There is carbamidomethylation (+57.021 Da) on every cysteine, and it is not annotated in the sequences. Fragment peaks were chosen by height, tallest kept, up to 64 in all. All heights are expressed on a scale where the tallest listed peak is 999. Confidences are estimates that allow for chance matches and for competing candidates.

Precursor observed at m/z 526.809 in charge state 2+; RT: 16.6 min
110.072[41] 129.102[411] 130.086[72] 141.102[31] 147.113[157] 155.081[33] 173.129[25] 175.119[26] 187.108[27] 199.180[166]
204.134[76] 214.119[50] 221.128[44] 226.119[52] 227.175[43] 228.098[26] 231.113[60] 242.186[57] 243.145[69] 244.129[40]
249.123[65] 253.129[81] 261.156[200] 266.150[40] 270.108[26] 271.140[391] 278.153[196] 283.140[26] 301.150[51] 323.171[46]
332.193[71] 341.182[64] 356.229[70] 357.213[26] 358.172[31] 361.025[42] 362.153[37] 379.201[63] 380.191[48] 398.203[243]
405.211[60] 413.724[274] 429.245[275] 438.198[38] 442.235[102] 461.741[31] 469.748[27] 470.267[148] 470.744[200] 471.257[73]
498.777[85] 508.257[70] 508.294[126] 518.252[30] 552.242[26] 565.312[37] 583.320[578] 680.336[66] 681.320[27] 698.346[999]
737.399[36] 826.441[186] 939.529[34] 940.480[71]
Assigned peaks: y1 +K = 147.113, y2 +G = 204.134, y3 +G = 261.156, y4 +A = 332.193, y5 +P = 429.245, y7 +GP = 583.320, y8 +D = 698.346, y9 +K = 826.441, y9 2+ = 413.724, y10 +L = 939.529, y10 2+ = 470.267, b2 +IL = 227.175, y1-H2O = 129.102, y1-NH3 = 130.086, y2-NH3 = 187.108, y3-H2O = 243.145, y3-NH3 = 244.129, y8-H2O = 680.336, y8-NH3 = 681.320, y9-NH3 2+ = 405.211, a2 = 199.180, GP internal = 155.081, PAG internal = 226.119, LK internal = 242.186, PPA internal = 266.150, DGP internal = 270.108, PAGG internal = 283.140, KDG internal = 301.150, GPPA internal = 323.171, LKD internal = 357.213, PPAGG internal = 380.191, KDGP internal = 398.203
Ranked matches:
#1 ILKDGPPAGGK (99%)
Elemental formula: C47H81N13O14 | Theoretical neutral mass: 1051.6026 Da | Matched intensity: 67% | Cleavages seen: 9 of 10 | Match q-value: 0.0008 | Measured neutral mass: 1051.603 Da | Residues whose order the peaks leave open: G5-P6

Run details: This sample is of Phaffia rhodozyma origin. Sample details: strain: CBS 6938; genotype: wild type; material: cells; time: 12 h culture; extract: K-ε-GG ubiquitin remnant peptide enrichment. Digestion of the proteins employed trypsin. Fragmentation: HCD; instrument: Q Exactive HF-X.